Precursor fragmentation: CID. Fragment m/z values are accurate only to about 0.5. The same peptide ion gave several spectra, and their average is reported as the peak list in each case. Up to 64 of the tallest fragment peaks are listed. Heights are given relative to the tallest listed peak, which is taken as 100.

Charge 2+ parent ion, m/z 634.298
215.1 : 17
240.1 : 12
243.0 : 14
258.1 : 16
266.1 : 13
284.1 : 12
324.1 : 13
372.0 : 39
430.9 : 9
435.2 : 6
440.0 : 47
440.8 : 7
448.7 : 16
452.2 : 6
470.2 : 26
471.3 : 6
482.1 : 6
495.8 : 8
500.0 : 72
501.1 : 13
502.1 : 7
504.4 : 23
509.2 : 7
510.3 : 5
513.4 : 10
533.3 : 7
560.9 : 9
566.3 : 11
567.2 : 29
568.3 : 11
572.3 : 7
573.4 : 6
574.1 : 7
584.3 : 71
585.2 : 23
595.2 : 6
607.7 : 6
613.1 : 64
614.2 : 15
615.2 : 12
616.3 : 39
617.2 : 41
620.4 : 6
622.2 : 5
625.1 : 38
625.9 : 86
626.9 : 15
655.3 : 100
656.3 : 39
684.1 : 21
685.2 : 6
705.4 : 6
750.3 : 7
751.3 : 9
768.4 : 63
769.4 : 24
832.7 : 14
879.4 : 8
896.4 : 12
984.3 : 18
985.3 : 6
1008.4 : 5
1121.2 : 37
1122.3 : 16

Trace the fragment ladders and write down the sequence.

The precursor, m/z 634.298 with charge state 2+, has neutral mass 1266.581 Da.

y series (read from the C-terminus; start 19.018, water plus a proton):
y2 284.1: +265.1 = possibly H + K/Q (order not shown)
y3 470.2: +186.1 = W
y4 584.3: +114.1 = N
y5 655.3: +71.0 = A
y6 768.4: +113.1 = L/I
y7 896.4: +128.0 = K/Q
From: last y ion; to: whole peptide (MH+); difference: 371.2 = unidentified residues

Start at 1.007 (a proton) and follow the b series from the N-terminus:
b2 243.0: +242.0 = possibly E + L/I, or K/Q + N (order not shown)
b3 372.0: +129.0 = E
b4 500.0: +128.0 = K/Q
b5 613.1: +113.1 = L/I
b6 684.1: +71.0 = A
b8 984.3: +300.2 = possibly H + Y, or N + W (order not shown)
b9 1121.2: +136.9 = H
The gap from the last b ion to the whole peptide (MH+, less water) is 128.4, which corresponds to K/Q

Reading, N- to C-terminus: {242.0}E(K/Q)LANWH(K/Q) (unresolved stretches are given as masses). L is written for L/I.

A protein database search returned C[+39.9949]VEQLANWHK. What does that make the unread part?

C[+39.9949]V accounts for the 242.0 gap (calc. 242.073).
Calculated mass 1266.582 Da; observed 1266.581 Da.

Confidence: 0.99
Annotation:
215.1,a2
243.0,b2
266.1,y2-H2O
284.1,y2
372.0,b3
448.7,y7++
452.2,y3-H2O
470.2,y3
471.3,y3 isotope
482.1,b4-H2O
500.0,b4
501.1,b4 isotope
513.4,y8++
566.3,y4-H2O
567.2,y4-NH3
568.3,y4-NH3 isotope
584.3,y4
585.2,y4 isotope
595.2,b5-H2O
613.1,b5
614.2,b5 isotope
625.1,parent-H2O++
655.3,y5
656.3,y5 isotope
684.1,b6
685.2,b6 isotope
750.3,y6-H2O
751.3,y6-NH3
768.4,y6
769.4,y6 isotope
879.4,y7-NH3
896.4,y7
984.3,b8
985.3,b8 isotope
1008.4,y8-NH3
1121.2,b9
1122.3,b9 isotope